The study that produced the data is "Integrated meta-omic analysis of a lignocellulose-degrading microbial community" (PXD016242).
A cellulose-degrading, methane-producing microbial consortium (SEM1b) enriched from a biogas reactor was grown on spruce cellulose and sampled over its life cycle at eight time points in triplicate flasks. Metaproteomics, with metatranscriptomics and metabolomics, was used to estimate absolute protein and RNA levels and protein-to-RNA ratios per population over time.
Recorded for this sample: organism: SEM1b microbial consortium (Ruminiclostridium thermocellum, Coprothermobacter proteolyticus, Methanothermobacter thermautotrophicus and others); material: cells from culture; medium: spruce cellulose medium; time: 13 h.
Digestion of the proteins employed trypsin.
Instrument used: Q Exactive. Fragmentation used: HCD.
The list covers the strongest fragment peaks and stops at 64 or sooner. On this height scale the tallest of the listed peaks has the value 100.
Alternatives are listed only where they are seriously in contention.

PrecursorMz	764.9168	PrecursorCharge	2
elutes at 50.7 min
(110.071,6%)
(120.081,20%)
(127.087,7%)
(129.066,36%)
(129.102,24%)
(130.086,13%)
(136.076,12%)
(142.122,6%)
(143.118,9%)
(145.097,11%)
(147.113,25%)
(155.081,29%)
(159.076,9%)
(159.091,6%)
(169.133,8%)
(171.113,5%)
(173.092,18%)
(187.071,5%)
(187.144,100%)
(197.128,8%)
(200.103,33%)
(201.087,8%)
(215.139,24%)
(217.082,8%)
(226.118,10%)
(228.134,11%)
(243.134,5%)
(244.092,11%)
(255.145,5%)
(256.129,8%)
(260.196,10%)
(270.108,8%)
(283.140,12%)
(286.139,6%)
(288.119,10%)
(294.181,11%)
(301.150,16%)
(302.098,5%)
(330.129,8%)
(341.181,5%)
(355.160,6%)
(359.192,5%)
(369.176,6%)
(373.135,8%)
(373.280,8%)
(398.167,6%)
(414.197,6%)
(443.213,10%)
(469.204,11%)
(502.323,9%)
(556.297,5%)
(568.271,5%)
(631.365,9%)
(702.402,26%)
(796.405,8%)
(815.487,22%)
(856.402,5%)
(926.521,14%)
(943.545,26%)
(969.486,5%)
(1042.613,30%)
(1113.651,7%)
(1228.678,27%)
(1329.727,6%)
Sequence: GAATN(+0.98)AVQIAEELIK (confidence 0.99)
Elemental formula: C66H113N17O24
Calculated monoisotopic mass: 1527.8144 Da
Explained intensity: 67%
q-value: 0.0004
From protein: Aspartate-semialdehyde dehydrogenase (asd, A3DE16)
Protein's organism: Acetivibrio thermocellus
Order not shown by the fragments: G1-A2
Peaks accounted for:
129.066 b2
200.103 b3
1042.613 y9
155.081 int. AT-H2O
1228.678 y11
702.402 y6
943.545 y8
147.113 y1
215.139 int. EL-CO
129.102 y1-H2O
815.487 y7
173.092 int. AT
301.150 b4
926.521 y8-NH3
130.086 y1-NH3
283.140 b4-H2O
228.134 int. VQ
469.204 b6-H2O
145.097 int. AT-CO
443.213 int. IAEE
260.196 y2
288.119 int. ATN(+0.98)
502.323 y4
143.118 int. AV-CO
159.076 int. N(+0.98)A-CO
631.365 y5
201.087 int. AE
217.082 int. TN(+0.98)
270.108 int. ATN(+0.98)-H2O
330.129 int. AEE
373.280 y3
1113.651 y10
1329.727 y12
398.167 b5-H2O
414.197 int. N(+0.98)AVQ
286.139 int. N(+0.98)AV
568.271 b7-H2O
171.113 int. AV
243.134 int. EL
187.071 int. N(+0.98)A